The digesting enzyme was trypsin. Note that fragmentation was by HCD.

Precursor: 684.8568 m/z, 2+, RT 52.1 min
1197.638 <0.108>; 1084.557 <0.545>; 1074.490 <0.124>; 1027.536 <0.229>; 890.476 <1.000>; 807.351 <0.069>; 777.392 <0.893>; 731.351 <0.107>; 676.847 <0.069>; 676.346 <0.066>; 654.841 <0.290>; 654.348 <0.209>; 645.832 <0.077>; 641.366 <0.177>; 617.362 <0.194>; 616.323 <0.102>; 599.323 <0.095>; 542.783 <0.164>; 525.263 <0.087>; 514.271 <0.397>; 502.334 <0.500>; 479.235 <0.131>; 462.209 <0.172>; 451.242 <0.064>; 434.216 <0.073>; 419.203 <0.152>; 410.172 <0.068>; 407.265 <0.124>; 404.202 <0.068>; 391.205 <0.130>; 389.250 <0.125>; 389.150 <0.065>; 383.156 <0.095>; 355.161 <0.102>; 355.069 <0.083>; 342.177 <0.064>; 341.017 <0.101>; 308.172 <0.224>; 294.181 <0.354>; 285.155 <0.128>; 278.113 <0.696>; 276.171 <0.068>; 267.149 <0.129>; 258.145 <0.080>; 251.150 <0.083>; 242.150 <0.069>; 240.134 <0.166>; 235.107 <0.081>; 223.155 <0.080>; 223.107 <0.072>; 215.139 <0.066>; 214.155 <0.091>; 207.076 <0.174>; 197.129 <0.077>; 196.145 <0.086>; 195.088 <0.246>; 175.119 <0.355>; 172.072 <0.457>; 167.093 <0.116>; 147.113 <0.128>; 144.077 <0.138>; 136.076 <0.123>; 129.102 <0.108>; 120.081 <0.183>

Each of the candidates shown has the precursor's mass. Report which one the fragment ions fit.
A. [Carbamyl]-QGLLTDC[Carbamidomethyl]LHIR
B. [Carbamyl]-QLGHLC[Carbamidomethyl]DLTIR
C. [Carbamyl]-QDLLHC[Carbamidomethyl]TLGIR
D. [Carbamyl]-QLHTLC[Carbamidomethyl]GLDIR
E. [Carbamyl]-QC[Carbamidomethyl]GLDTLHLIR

B, sequence [Carbamyl]-QLGHLC[Carbamidomethyl]DLTIR.

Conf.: 0.99
Explained peaks: y_1 = 175.119, y_3 = 389.250, y_4 = 502.334, y_5 = 617.362, y_6 = 777.392, y_7 = 890.476, y_8 = 1027.536, y_8 2+ = 514.271, y_9 = 1084.557, y_9 2+ = 542.783, y_10 = 1197.638, y_10 2+ = 599.323, b_1 = 172.072, b_2 = 285.155, b_3 = 342.177, b_4 = 479.235, b_4-NH3 = 462.209, a_1 = 144.077, a_4 = 451.242, precursor-NH3 2+ = 676.346, int GH-CO = 167.093, int GH = 195.088, int LT-H2O = 197.129, int LT = 215.139, int HL-CO = 223.155, int HL = 251.150, int LGH = 308.172, int LC[Carbamidomethyl]D = 389.150, precursor-NH3 2+ iso1 = 676.847